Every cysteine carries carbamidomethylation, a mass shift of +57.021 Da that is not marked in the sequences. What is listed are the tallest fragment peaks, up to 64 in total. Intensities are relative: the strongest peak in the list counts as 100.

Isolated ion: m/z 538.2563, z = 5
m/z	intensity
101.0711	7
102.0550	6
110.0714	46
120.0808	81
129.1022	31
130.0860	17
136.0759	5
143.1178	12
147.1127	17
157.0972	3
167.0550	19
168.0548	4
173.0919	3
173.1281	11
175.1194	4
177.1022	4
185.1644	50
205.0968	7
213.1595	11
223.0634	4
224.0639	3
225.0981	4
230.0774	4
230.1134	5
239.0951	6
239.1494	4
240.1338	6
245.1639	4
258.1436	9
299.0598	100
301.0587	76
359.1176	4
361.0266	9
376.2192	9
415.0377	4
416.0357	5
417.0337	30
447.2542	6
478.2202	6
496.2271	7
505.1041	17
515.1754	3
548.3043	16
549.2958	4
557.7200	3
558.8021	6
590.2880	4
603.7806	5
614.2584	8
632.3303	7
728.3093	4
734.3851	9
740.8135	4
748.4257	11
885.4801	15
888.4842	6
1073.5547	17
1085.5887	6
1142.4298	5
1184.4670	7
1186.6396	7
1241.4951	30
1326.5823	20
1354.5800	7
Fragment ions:
immonium Q	101.0711
immonium E	102.0550
immonium H	110.0714
immonium F	120.0808
y1-H2O+	129.1022
y1-NH3+	130.0860
y1+	147.1127
int TA	173.0919
int FG-CO	177.1022
a2+	185.1644
int FG	205.0968
b2+	213.1595
int HS	225.0981
int TQ	230.1134
y2-NH3+	258.1436
y3+	376.2192
y4+	447.2542
y5+	548.3043
y7+	748.4257
y8+	885.4801
y10+	1085.5887
b10+	1184.4670
y11+	1186.6396
b11+	1241.4951
a12+	1326.5823
b12+	1354.5800
Top candidate: VINDEFGIEEGLM(ox)TTVHSITATQK + a calcium ion in place of two protons (+37.947 Da) (site open)
Est. probability: 90%
Source protein: Glyceraldehyde-3-phosphate dehydrogenase (DASC09_001690, A0AAV5QDP2)

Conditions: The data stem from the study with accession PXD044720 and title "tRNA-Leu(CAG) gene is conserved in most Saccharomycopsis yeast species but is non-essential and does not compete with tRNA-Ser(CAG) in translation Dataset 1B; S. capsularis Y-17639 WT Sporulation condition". Sample organism: Saccharomycopsis capsularis. Sample conditions: strain: Y-17639; genotype: wild type; material: cells; medium: YM agar; time: 24 days; condition: sporulation. enzyme=trypsin. The peptides were measured on Q Exactive. Fragments with a clear isotope pattern were recalculated as singly charged ions.